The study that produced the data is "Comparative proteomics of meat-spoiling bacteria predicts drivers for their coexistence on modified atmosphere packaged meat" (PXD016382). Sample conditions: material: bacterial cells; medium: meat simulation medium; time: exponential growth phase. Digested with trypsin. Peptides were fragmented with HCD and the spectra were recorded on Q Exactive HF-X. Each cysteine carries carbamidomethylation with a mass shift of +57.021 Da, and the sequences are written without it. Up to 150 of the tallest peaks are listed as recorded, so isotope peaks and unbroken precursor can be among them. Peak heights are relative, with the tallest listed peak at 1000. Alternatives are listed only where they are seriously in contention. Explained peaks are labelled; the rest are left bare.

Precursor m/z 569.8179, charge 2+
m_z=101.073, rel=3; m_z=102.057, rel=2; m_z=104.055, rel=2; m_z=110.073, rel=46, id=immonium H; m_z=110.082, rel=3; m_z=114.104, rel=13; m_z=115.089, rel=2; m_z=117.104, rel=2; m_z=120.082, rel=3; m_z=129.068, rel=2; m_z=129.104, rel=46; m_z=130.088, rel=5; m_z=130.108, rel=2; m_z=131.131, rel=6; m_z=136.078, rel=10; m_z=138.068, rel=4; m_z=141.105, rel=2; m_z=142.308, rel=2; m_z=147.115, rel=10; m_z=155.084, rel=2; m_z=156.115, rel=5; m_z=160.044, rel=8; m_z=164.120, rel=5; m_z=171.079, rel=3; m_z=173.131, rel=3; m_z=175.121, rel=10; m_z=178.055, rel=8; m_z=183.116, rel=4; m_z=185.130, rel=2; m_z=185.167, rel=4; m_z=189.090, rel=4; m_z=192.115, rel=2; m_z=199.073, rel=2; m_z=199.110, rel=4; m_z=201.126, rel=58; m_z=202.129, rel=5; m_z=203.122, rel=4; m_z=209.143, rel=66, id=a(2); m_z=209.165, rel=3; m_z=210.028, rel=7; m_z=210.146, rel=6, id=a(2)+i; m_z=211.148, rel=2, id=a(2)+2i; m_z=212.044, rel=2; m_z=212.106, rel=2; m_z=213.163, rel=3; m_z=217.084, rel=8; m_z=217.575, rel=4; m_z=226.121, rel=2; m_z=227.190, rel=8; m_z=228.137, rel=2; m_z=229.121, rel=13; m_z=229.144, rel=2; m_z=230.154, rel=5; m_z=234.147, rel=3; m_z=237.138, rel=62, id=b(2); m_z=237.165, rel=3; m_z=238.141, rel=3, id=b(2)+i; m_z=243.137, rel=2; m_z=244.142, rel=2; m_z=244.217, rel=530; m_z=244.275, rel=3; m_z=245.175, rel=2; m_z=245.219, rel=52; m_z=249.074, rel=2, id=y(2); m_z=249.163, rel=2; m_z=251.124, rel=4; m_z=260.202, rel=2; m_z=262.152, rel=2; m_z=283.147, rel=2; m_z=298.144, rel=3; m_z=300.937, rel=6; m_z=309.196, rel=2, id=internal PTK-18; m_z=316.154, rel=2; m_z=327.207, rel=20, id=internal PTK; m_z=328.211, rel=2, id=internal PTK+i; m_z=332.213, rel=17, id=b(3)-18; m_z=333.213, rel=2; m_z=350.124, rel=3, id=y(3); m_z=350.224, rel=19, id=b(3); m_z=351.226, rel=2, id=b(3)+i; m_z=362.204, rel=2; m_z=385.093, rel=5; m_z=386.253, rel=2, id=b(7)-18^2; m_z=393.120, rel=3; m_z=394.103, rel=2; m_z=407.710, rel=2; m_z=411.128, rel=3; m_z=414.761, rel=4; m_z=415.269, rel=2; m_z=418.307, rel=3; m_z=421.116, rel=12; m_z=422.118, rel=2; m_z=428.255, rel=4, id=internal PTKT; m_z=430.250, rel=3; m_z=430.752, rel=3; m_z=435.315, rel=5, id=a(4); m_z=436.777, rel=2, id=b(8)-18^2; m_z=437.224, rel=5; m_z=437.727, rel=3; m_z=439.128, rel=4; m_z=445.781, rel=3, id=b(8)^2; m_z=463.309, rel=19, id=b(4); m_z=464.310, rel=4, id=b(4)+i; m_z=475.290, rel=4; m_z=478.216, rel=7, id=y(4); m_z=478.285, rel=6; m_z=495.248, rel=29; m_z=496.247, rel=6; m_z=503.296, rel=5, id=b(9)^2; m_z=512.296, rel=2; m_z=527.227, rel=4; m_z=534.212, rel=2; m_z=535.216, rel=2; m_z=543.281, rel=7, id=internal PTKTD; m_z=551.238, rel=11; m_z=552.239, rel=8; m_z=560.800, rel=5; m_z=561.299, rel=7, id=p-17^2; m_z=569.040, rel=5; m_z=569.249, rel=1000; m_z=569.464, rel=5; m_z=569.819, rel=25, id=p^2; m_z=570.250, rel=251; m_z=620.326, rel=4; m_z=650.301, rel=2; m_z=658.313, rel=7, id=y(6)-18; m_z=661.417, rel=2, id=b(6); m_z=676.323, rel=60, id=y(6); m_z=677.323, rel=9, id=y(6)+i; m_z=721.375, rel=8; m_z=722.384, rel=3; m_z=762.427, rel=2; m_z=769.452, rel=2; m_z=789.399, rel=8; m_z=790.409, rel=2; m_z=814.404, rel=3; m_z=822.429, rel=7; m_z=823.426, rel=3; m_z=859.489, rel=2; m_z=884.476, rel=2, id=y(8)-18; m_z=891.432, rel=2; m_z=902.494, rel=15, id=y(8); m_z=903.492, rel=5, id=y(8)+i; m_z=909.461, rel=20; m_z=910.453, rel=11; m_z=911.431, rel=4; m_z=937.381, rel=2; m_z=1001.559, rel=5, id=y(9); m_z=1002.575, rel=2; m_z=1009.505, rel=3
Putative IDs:
1. HVLIPTKTDD (moderate)
Precursor neutral mass: 1137.621 Da